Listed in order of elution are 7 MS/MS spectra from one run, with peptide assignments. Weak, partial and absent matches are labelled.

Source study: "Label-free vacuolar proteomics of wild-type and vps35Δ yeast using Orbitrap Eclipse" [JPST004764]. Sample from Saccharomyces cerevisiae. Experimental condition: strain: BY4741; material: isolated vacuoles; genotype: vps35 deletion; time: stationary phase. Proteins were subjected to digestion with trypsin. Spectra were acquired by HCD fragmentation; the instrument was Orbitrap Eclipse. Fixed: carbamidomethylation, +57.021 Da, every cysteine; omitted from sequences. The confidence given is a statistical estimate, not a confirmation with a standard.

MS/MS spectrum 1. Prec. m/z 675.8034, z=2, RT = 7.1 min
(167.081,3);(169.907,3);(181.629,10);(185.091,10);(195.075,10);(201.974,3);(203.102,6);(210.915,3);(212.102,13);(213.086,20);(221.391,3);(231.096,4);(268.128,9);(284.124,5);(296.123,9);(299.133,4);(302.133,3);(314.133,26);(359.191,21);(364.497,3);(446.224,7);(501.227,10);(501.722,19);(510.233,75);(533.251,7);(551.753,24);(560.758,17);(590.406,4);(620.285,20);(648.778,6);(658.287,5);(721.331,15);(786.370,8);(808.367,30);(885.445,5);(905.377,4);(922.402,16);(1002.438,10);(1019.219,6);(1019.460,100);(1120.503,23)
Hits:
* ETTPNSTSSSPDK (confident)
Annotated peaks: 167.081 internal-SP-H2O | 185.091 internal-SP | 203.102 a2 | 212.102 internal-PN | 213.086 b2-H2O | 231.096 b2 | 299.133 internal-PNS | 302.133 y6-NH3 2+ | 314.133 b3-H2O | 359.191 y3 | 446.224 y4 | 501.227 y10-H2O 2+ | 501.722 y10-NH3 2+ | 510.233 y10 2+ | 533.251 y5 | 551.753 y11-H2O 2+ | 560.758 y11 2+ | 620.285 y6 | 721.331 y7 | 808.367 y8 | 905.377 b9 | 922.402 y9 | 1002.438 y10-NH3 | 1019.460 y10 | 1120.503 y11

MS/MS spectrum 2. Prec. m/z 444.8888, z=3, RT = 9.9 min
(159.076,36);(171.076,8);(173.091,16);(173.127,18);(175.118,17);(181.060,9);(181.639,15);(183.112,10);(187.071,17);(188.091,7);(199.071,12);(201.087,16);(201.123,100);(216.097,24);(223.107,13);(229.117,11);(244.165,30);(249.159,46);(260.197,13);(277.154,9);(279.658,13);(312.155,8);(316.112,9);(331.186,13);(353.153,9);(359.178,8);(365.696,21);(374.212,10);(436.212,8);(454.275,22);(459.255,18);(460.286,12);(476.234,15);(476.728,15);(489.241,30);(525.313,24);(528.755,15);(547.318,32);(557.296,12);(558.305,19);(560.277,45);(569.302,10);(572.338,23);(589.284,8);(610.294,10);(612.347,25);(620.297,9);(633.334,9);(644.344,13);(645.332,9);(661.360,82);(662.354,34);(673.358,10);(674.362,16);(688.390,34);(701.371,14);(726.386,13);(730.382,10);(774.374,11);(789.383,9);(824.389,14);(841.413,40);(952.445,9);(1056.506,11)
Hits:
* IYSQDNSAGHIK (confident)
Annotated peaks: 216.097 internal-SAG | 249.159 a2 | 260.197 y2 | 277.154 b2 | 353.153 internal-SAGH | 454.275 y4 | 476.234 y9-H2O 2+ | 476.728 y9-NH3 2+ | 525.313 y5 | 528.755 y10 2+ | 612.347 y6 | 726.386 y7 | 824.389 y8-NH3 | 841.413 y8 | 952.445 y9-NH3 | 1056.506 y10

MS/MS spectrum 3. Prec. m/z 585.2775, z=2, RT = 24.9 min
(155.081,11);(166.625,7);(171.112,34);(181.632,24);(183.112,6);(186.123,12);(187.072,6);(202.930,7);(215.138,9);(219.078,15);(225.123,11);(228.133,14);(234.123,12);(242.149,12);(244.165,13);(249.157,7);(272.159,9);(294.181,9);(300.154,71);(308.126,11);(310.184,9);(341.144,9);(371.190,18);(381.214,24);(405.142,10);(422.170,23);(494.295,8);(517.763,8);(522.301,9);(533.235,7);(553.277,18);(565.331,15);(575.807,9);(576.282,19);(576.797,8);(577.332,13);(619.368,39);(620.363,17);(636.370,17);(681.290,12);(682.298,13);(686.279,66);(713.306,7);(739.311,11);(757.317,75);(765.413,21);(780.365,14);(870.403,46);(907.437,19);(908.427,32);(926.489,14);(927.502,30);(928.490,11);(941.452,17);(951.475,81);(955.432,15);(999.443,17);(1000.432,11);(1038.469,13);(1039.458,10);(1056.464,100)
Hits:
* IGELATYN[Deamidated]CK (confident)
Annotated peaks: 171.112 b2 | 187.072 internal-GE | 272.159 a3 | 300.154 b3 | 371.190 internal-GELA | 405.142 y3-NH3 | 422.170 y3 | 686.279 y5 | 739.311 y6-H2O | 757.317 y6 | 870.403 y7 | 999.443 y8 | 1056.464 y9

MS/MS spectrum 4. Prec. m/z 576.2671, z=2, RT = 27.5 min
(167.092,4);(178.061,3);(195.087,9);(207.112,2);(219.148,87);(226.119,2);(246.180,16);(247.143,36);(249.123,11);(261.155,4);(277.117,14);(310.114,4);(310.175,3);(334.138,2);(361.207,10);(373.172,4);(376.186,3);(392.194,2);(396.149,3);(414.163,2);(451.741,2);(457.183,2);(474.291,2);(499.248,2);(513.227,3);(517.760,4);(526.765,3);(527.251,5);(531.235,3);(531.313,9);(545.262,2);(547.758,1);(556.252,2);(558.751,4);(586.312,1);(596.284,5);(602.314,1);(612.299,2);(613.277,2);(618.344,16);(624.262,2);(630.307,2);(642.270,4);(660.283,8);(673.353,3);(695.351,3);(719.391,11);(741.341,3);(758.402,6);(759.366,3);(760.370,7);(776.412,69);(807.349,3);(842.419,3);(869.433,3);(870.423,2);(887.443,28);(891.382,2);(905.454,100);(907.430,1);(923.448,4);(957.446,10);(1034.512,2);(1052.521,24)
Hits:
* GHDFVGFMNK (fairly confident)
Annotated peaks: 167.092 a2 | 195.087 b2 | 261.155 y2 | 310.114 b3 | 392.194 y3 | 457.183 b4 | 547.758 y9 2+ | 556.252 b5 | 596.284 y5 | 695.351 y6 | 842.419 y7 | 891.382 b8 | 957.446 y8

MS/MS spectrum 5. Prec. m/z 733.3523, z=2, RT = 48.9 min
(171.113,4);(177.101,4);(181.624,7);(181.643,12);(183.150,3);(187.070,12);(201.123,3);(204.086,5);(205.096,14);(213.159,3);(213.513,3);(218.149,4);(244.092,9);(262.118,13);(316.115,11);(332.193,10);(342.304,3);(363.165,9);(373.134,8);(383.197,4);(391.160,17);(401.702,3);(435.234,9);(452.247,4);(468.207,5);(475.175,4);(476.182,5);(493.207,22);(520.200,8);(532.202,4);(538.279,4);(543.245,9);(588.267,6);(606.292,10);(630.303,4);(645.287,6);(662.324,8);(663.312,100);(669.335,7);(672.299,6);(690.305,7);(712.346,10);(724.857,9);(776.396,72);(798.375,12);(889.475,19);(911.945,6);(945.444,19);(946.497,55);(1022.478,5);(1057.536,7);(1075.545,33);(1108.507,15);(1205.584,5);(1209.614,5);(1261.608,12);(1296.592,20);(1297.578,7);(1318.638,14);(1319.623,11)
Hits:
* FGGEEGLLGLCN[Deamidated]AK (confident)
Annotated peaks: 171.113 internal-GL | 177.101 a2 | 187.070 internal-GE | 201.123 y2-NH3 | 205.096 b2 | 218.149 y2 | 244.092 internal-GGE | 262.118 b3 | 316.115 internal-GEE | 363.165 a4 | 373.134 internal-GGEE | 391.160 b4 | 476.182 y4-NH3 | 493.207 y4 | 520.200 b5 | 538.279 y10 2+ | 606.292 y5 | 663.312 y6 | 672.299 b7-H2O | 690.305 b7 | 776.396 y7 | 889.475 y8 | 946.497 y9 | 1057.536 y10-H2O | 1075.545 y10 | 1261.608 y12 | 1318.638 y13

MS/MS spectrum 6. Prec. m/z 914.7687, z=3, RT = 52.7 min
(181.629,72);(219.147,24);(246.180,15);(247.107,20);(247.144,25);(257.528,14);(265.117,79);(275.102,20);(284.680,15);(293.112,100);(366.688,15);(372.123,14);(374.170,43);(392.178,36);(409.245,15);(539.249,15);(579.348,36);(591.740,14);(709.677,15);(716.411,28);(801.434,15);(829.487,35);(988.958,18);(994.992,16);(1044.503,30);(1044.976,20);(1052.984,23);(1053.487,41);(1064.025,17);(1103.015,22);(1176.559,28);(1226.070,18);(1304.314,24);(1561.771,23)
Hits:
* EYVFVENNADSSSNEIDLHGLYVK (fairly confident)
Annotated peaks: 219.147 internal-VF-CO | 246.180 y2 | 247.144 internal-VF | 265.117 a2 | 275.102 b2-H2O | 293.112 b2 | 374.170 b3-H2O | 392.178 b3 | 409.245 y3 | 539.249 b4 | 579.348 y5 | 716.411 y6 | 829.487 y7 | 1052.984 y19 2+ | 1053.487 y19 2+ iso1 | 1561.771 y14

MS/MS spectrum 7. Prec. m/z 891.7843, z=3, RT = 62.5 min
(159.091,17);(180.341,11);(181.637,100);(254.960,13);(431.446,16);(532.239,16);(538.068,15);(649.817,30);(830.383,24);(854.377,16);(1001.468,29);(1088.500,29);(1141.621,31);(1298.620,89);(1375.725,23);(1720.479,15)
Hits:
* KIPAFDELINYAPLSFSFTN[Deamidated]EQK (tentative)
* KIPAFDELINYAPLSFSFTNEQ[Deamidated]K (doubtful)
Annotated peaks (best match): 649.817 y11 2+ | 854.377 y7 | 1001.468 y8 | 1088.500 y9 | 1141.621 b10 | 1298.620 y11 | 1375.725 b12